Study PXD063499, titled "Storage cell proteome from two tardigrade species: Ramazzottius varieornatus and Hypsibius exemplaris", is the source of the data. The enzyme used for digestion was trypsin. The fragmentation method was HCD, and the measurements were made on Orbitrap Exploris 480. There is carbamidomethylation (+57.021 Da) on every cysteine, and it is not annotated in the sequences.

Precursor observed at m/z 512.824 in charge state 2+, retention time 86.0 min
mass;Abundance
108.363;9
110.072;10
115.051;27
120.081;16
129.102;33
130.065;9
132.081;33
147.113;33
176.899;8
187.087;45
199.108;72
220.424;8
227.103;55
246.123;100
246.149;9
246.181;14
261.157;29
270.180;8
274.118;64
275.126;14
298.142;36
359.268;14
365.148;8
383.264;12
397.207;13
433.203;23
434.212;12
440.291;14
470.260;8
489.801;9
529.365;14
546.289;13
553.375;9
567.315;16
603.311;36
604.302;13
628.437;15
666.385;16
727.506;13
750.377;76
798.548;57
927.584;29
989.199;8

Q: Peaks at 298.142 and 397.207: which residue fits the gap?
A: Gap 99.065: valine (V), residue mass 99.068.

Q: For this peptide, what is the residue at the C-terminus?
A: Lysine [K].

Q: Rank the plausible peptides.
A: PEAVVAVLVK (confidence 99%)

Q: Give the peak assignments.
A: 129.102 = y1-H2O; 147.113 = y1; 199.108 = a2; 227.103 = b2; 246.181 = y2; 270.180 = internal AVV; 298.142 = b3; 359.268 = y3; 383.264 = internal VAVL; 397.207 = b4; 529.365 = y5; 567.315 = b6; 628.437 = y6; 666.385 = b7; 727.506 = y7; 798.548 = y8; 927.584 = y9

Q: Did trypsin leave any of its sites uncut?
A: Count: 0.